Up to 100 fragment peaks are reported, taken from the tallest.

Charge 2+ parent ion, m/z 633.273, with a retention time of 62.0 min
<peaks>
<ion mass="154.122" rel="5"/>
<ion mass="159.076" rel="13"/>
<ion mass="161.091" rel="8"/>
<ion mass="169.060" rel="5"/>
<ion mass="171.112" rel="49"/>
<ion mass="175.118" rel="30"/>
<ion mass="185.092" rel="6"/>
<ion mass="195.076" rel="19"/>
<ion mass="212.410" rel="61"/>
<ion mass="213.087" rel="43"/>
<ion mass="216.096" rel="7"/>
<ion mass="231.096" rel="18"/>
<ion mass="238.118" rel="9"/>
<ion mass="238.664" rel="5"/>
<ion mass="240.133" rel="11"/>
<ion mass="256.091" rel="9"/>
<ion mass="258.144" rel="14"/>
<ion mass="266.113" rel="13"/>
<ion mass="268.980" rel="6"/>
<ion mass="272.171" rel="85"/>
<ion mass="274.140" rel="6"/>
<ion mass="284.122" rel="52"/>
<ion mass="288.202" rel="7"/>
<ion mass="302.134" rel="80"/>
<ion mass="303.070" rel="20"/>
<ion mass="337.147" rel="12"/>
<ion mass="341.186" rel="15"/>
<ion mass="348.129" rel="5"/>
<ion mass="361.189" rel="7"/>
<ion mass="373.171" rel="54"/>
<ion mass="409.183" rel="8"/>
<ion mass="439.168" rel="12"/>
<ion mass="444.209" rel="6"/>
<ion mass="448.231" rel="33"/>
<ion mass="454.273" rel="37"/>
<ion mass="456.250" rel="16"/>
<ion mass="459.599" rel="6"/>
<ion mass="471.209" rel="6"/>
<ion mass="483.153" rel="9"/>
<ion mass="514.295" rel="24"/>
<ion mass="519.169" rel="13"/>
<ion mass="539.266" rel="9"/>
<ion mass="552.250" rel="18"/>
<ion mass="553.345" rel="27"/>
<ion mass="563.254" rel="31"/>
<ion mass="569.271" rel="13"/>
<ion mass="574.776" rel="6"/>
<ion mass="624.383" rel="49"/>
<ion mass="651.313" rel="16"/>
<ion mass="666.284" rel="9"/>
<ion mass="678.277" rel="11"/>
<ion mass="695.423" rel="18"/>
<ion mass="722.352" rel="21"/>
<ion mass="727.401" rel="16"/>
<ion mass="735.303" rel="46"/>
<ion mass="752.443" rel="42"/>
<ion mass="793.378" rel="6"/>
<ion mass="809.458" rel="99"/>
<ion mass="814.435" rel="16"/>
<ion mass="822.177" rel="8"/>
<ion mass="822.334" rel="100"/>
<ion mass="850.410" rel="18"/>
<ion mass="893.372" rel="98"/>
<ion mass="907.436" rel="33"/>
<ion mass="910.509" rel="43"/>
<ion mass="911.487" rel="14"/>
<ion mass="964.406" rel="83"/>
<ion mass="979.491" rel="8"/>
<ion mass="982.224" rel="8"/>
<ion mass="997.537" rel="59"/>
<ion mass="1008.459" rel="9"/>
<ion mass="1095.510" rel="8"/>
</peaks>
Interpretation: [Acetyl]-STAAASGDDSWR
Conf.: confident
Modified residues: acetylation on the N-terminus; Theoretical neutral mass: 1264.5320 Da; Intensity explained: 39%; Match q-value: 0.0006; Precursor neutral mass: 1264.531 Da; Residues the ladder does not order: S1-T2, S10-W11
Fragment assignments: 822.33 y7+, 893.37 y8+, 964.41 y9+, 302.13 b3+, 373.17 b4+, 284.12 b3-H2O+, 735.30 y6+, 213.09 b2-H2O+, 448.23 y3+, 563.25 y4+, 175.12 y1+, 231.10 b2+, 678.28 y5+, 216.10 ASG internal, 444.21 b5+, 274.14 a3+

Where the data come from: In terms of species, the sample is from Chlamydomonas reinhardtii. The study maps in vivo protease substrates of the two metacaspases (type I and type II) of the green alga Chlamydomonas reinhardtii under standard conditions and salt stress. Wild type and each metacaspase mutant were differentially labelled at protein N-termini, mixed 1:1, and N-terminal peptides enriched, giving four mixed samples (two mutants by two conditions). Proteolytic enzyme: trypsin. Instrument = Q Exactive HF.